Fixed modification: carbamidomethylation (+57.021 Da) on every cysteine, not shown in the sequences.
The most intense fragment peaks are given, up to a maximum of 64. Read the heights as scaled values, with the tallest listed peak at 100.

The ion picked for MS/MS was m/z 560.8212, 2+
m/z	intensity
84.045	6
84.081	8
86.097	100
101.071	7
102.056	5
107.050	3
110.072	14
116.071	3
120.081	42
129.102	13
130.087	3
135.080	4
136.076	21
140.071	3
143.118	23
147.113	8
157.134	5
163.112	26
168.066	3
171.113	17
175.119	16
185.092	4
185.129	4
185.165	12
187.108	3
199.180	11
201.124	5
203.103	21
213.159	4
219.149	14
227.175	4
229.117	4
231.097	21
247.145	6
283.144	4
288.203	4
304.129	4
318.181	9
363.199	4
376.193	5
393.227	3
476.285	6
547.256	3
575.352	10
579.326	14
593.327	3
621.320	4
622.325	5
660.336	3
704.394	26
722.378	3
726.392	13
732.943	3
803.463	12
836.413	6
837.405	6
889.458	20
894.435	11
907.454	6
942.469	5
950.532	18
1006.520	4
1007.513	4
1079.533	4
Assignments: y1 +R 175.119; y3 +TS 363.199; y4 +L 476.285; y5 +V 575.352; y6 +E 704.394; y7 +V 803.463; y8 +F 950.532; b2 +AV 171.113; b3 +F 318.181; y7-H2O²⁺ 393.227; a2 143.118; int(VL-CO) 185.165; int(VE-CO) 201.124; int(VL) 213.159; int(VF-CO) 219.149; int(VE) 229.117; int(VF) 247.145; immonium E-H2O 84.045; immonium L/I 86.097; immonium E 102.056; immonium F 120.081
Putative IDs:
1. AVFVEVLTSR (0.99)
PTMs: none
Monoisotopic mass: 1119.6288 Da
Intensity explained: 51%
Observed mass: 1119.628 Da

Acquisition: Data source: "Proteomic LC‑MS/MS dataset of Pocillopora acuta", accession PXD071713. The sample was taken from Pocillopora acuta. Protease: trypsin. Fragmentation was carried out by HCD, with Q Exactive HF as the instrument.